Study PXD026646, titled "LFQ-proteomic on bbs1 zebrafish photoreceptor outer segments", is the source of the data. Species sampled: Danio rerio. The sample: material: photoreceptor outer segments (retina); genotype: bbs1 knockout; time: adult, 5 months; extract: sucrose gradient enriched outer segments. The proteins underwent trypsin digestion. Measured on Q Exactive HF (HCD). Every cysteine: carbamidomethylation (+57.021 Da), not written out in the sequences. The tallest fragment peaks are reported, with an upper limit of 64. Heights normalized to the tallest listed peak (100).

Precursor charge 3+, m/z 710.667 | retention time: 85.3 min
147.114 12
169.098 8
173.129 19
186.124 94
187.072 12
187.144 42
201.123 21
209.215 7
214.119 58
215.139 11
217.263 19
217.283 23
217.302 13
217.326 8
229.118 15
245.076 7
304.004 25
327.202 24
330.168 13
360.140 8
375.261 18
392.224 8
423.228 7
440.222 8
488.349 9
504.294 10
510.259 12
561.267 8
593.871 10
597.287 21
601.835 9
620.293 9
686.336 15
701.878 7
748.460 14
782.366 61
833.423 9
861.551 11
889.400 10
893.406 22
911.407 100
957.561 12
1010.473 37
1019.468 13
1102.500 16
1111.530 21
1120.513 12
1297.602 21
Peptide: NVLTEEFGETVEANSSFEK [0.99]
Calculated mass: 2128.9801 Da | Share of listed intensity explained: 72% | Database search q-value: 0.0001 | Source protein: Arrestin 3a, retinal (X-arrestin) isoform X1 (arr3a, A0AC58GJK7) | Location: 320-338 | Neutral mass: 2128.979 Da | Residues the ladder does not order: N1-V2, T4-E6, G8-E9, A13-N14, F17-E18
Peak identities:
147.114	y(1)+
173.129	internal TV-CO
186.124	a(2)+
187.072	internal GE
187.144	internal LT-CO
201.123	internal TV
214.119	b(2)+
215.139	internal LT
229.118	internal VE
327.202	b(3)+
330.168	internal ETV
360.140	internal TEE
423.228	y(3)+
510.259	y(4)+
597.287	y(5)+
686.336	b(6)+
782.366	y(7)+
893.406	y(8)-H2O+
911.407	y(8)+
1010.473	y(9)+
1019.468	b(9)+
1102.500	b(10)-H2O+
1111.530	y(10)+
1120.513	b(10)+
1297.602	y(12)+